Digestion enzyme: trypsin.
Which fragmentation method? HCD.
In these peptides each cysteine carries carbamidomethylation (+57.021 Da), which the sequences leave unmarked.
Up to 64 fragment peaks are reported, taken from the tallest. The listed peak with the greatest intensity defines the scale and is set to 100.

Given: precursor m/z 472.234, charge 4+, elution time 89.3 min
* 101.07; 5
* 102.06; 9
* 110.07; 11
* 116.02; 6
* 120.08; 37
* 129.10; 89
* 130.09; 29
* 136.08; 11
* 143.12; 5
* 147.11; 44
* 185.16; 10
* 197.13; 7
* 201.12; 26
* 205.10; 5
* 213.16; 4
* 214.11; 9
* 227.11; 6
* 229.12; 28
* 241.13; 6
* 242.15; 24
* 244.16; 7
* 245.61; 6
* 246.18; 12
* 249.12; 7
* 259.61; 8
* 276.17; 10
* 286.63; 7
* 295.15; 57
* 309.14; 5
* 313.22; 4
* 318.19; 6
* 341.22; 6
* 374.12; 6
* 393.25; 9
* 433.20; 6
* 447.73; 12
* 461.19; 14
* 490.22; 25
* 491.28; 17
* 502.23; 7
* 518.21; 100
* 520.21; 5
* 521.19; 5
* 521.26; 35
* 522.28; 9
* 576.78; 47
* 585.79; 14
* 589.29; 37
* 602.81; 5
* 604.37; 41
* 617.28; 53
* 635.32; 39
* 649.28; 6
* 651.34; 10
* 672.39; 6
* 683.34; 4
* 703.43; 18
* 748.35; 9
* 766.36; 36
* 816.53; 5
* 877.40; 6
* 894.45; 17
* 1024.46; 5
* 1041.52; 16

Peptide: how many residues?
It contains 16 residues.

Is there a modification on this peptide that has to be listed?
No, none to report.

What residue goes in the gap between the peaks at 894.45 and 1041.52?
The residue matching the gap of 147.07 is phenylalanine (F), residue mass 147.07.

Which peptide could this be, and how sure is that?
* SRGCGVVEFKDEEFVK	99%

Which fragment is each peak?
mz,ion
518.21,b5
129.10,y1-H2O
617.28,b6
576.78,y9-H2O^2
147.11,y1
635.32,y10^2
120.08,F immonium
589.29,a6
766.36,y6
521.26,y8^2
130.09,y1-NH3
229.12,int. VE
201.12,int. VE-CO
490.22,a5
894.45,y7
1041.52,y8
585.79,y9^2
461.19,b4
246.18,y2
447.73,y7^2
276.17,int. FK
651.34,y5
748.35,y6-H2O
393.25,y3
102.06,E immonium
259.61,b5^2
197.13,y3^2
374.12,int. DEE
433.20,a4
227.11,b2-NH3
521.19,int. DEEF
309.14,b6^2
Likely interfering peptide: GALVLGSSLK [z=2] - b3 242.15, b4 341.22, y5 491.28, y6 604.37, y7 703.43